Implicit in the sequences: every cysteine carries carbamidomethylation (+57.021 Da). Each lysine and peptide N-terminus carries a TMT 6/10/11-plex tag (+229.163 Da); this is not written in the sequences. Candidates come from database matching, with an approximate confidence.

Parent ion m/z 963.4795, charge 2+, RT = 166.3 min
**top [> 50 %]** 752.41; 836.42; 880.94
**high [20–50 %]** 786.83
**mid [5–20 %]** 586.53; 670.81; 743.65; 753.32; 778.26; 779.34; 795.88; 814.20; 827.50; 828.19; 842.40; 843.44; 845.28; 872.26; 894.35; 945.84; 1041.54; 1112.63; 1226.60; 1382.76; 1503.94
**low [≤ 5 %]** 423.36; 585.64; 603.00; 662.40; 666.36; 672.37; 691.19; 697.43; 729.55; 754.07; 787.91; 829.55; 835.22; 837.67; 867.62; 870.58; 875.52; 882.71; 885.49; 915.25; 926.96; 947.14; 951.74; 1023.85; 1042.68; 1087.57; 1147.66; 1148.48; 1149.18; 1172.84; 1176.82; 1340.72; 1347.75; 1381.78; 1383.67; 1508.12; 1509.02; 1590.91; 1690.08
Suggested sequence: TFTSLDFANNYSVAF
Reliability: very strong, 99%
Alternatives: n/a
PTMs: only the fixed ones
Matched intensity: 18%
Protein match: Cullin 1 (PAPYR_2292, A0ABQ8UQZ9)
Position in protein: 79-93
Organism: Paratrimastix pyriformis
Termini: one end was not made by the enzyme
Stretches of unproven order: T1-T3, V13-F15
Interpreted peaks: 1503.94 b11+; 1041.54 b7+; 779.34 b5+; 814.20 y7+; 1112.63 b8+; 894.35 b6+; 1226.60 b9+; 1147.66 y10+; 885.49 y8+; 1590.91 b12+; 1042.68 b7+ isotope; 423.36 y4+; 1340.72 b10+; 666.36 b4+; 1148.48 y10+ isotope; 1347.75 y12+

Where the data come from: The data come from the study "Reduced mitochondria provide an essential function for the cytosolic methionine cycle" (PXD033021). Taxon: Paratrimastix pyriformis. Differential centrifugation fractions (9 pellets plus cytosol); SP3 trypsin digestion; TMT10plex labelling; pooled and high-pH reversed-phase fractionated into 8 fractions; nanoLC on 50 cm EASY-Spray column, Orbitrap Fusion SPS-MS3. Sample details: material: cells; tmt channels: differential centrifugation subcellular fractions (LOPIT). The peptides result from digestion with trypsin. Tandem mass spectra were obtained on Orbitrap Fusion by means of CID fragmentation. Fragment tolerance: 0.5 m/z.